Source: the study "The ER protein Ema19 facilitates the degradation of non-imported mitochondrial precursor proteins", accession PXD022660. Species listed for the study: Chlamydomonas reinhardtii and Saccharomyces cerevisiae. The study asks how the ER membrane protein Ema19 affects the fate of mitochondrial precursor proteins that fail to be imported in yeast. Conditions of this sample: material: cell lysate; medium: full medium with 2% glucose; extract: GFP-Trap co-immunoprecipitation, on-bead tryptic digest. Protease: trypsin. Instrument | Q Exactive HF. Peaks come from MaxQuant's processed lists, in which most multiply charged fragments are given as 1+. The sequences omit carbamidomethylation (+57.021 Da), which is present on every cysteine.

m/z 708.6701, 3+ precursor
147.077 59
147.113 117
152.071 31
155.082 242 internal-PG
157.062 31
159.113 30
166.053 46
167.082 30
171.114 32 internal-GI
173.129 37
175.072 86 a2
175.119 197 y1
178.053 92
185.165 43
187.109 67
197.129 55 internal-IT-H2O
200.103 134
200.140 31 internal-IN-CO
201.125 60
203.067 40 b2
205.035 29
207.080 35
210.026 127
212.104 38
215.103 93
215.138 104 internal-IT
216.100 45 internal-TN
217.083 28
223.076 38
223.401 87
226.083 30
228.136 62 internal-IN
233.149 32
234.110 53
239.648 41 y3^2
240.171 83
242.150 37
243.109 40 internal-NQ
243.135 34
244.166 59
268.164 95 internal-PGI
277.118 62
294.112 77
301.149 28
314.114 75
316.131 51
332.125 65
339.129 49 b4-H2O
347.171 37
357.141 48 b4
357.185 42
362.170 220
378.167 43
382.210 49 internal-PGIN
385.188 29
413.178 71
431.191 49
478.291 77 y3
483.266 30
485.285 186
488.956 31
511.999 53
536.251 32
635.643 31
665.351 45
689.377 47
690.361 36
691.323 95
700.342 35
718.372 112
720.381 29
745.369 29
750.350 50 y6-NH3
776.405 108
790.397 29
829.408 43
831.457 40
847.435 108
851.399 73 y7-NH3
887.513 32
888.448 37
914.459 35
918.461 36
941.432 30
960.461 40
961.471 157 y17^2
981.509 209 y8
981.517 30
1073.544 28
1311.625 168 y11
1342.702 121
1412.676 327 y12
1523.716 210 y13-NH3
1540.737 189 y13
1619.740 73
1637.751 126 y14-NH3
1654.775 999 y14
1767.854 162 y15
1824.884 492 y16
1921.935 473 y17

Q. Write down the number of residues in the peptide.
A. Residues: 19.

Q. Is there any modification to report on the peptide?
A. Negative.

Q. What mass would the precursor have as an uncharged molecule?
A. 2122.988 Da, which is the difference m/z − 1.00728 multiplied by 3.

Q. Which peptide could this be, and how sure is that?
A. DSPGINQTTNDITSSDRFR [99%]

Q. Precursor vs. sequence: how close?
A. Calculated m/z 708.6699 implies an error of +0.3 ppm.

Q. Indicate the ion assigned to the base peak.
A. The peak at m/z 1654.775 belongs to y14, i.e. the last 14 residues (NQTTNDITSSDRFR), charge 1+.